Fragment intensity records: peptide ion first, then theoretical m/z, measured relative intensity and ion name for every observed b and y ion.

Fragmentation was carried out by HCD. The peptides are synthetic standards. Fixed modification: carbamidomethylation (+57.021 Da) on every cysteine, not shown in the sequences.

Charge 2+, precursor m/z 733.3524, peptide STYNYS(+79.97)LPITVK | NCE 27
(147.113,3501) y1
(189.087,2600) b2
(246.181,1899) y2
(347.229,4700) y3
(352.150,700) b3
(460.313,600) y4
(466.193,1600) b4
(557.366,10000) y5
(557.781,1100) y9^2+
(629.257,1200) b5
(639.312,4299) y10^2+
(670.450,1899) y6
(689.836,500) y11^2+
(837.448,5200) y7
(1000.511,3000) y8
(1114.554,3799) y9
(1220.523,400) b10
(1277.618,2000) y10

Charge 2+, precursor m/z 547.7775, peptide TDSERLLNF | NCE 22
(166.086,4600) y1
(217.082,5200) b2
(280.129,6802) y2
(304.114,400) b3
(351.674,200) b6^2+
(393.213,700) y3
(408.217,600) b7^2+
(433.157,200) b4
(439.740,400) y7^2+
(465.238,4600) b8^2+
(497.254,100) y8^2+
(506.297,300) y4
(589.258,800) b5
(662.398,800) y5
(702.342,1899) b6
(791.441,800) y6
(815.426,10000) b7
(878.473,7100) y7
(929.469,4900) b8
(993.500,800) y8

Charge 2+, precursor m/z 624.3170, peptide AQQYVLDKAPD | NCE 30
(134.045,200) y1
(200.103,3701) b2
(231.098,10000) y2
(302.135,1100) y3
(328.162,2400) b3
(430.230,800) y4
(491.225,1300) b4
(524.769,200) y9^2+
(545.257,1500) y5
(557.798,200) b10^2+
(590.293,900) b5
(658.341,2100) y6
(703.377,300) b6
(757.409,1400) y7
(920.472,1300) y8
(946.499,400) b8
(1017.536,3000) b9
(1048.531,900) y9

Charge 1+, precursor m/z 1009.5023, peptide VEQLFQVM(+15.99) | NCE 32
(166.053,3201) y1
(229.118,1700) b2
(265.122,5098) y2
(357.177,10000) b3
(393.180,1100) y3
(470.261,3000) b4
(540.249,1600) y4
(617.329,2100) b5
(653.333,300) y5
(745.388,1100) b6
(844.456,600) b7

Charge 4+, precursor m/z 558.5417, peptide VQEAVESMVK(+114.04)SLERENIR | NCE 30
(175.119,700) y1
(228.134,3401) b2
(344.198,200) y5^2+
(357.177,600) b3
(402.246,100) y3
(408.720,400) y6^2+
(420.234,300) y9^3+
(428.214,1100) b4
(453.256,1300) y10^3+
(465.262,500) y7^2+
(496.937,600) y11^3+
(508.778,3501) y8^2+
(525.947,600) y12^3+
(527.282,700) b5
(531.289,300) y4
(568.961,500) y13^3+
(601.984,700) y14^3+
(625.663,500) y15^3+
(629.847,7500) y9^2+
(656.325,500) b6
(668.677,300) y16^3+
(679.381,6899) y10^2+
(711.364,200) y17^3+
(743.357,400) b7
(744.901,3401) y11^2+
(788.417,10000) y12^2+
(852.939,9600) y13^2+
(874.398,100) b8
(902.473,2500) y14^2+
(937.991,1200) y15^2+
(1002.513,200) y16^2+

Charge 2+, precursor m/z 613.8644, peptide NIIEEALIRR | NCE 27
(175.119,10000) y1
(228.134,8799) b2
(314.716,1700) y5^2+
(331.220,900) y2
(341.218,3000) b3
(379.238,4299) y6^2+
(443.759,800) y7^2+
(444.304,800) y3
(470.261,1801) b4
(500.301,5601) y8^2+
(556.843,1700) y9^2+
(557.388,600) y4
(599.304,1400) b5
(628.425,4199) y5
(670.341,1200) b6
(757.468,1899) y6
(783.425,800) b7
(886.510,3000) y7
(896.509,300) b8
(999.595,2900) y8
(1052.610,6401) b9

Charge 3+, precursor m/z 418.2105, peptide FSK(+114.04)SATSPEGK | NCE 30
(147.113,400) y1
(204.134,4399) y2
(215.618,3401) y4^2+
(235.108,800) b2
(259.134,800) y5^2+
(309.658,100) y6^2+
(318.161,100) b5^2+
(333.177,1400) y3
(368.685,200) b6^2+
(430.230,10000) y4
(477.246,300) b3
(509.762,300) y9^2+
(517.262,4399) y5
(553.278,400) y10^2+
(564.278,300) b4
(618.309,2800) y6
(635.315,700) b5
(689.346,700) y7
(736.362,300) b6
(776.378,1400) y8

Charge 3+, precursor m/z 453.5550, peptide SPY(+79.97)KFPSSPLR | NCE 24
(175.119,1000) y1
(185.092,1333) b2
(193.132,1333) y3^2+
(236.648,667) y4^2+
(328.690,8332) y6^2+
(352.146,1666) b5^2+
(385.256,6998) y3
(400.673,2667) b6^2+
(402.224,1000) y7^2+
(444.189,2333) b7^2+
(466.272,333) y8^2+
(472.288,6001) y4
(487.705,1333) b8^2+
(556.217,2333) b4
(559.320,6001) y5
(587.786,10000) y9^2+
(592.773,333) b10^2+
(636.313,6001) y10^2+
(656.373,4666) y6
(703.285,3666) b5
(803.441,667) y7

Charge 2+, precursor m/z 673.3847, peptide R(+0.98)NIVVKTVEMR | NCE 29
(175.119,500) y1
(272.135,1100) b2
(306.159,2600) y2
(382.210,100) y6^2+
(385.219,1600) b3
(431.744,100) y7^2+
(435.202,300) y3
(456.287,100) b8^2+
(481.279,800) y8^2+
(484.288,500) b4
(534.270,500) y4
(537.821,1100) y9^2+
(586.329,300) b10^2+
(594.842,10000) y10^2+
(635.318,2400) y5
(763.413,3799) y6
(862.482,5200) y7
(961.550,4800) y8
(1040.610,400) b9
(1074.634,1500) y9
(1171.650,100) b10
(1188.677,700) y10

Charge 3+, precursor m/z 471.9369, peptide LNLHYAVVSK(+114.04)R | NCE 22
(175.119,800) y1
(228.134,1300) b2
(252.648,1000) y3^2+
(302.182,3201) y4^2+
(341.218,3501) b3
(351.716,400) y5^2+
(356.692,600) b6^2+
(406.227,1000) b7^2+
(417.257,1300) y2
(455.761,700) b8^2+
(478.277,400) b4
(499.277,300) b9^2+
(504.289,10000) y3
(537.296,900) y8^2+
(593.838,2200) y9^2+
(603.357,6602) y4
(650.860,4199) y10^2+
(702.426,900) y5
(712.378,2900) b6
(773.463,400) y6
(811.446,5698) b7
(910.515,600) b8
(936.526,200) y7

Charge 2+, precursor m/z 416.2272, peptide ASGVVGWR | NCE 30
(159.076,1600) b2
(175.119,400) y1
(216.098,600) b3
(259.148,400) y4^2+
(308.682,300) y5^2+
(315.166,1400) b4
(361.198,300) y2
(380.709,300) y7^2+
(418.220,4900) y3
(517.288,10000) y4
(616.357,1000) y5
(673.378,6001) y6
(760.410,1600) y7

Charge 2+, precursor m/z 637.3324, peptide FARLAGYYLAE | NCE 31
(148.060,4600) y1
(219.098,7100) y2
(332.182,600) y3
(375.214,400) b3
(390.214,500) b7^2+
(471.745,1200) b8^2+
(488.298,200) b4
(495.245,200) y4
(528.280,300) y9^2+
(559.335,500) b5
(616.357,400) b6
(779.420,4399) b7
(942.483,10000) b8
(1055.567,4399) b9
(1126.604,1100) b10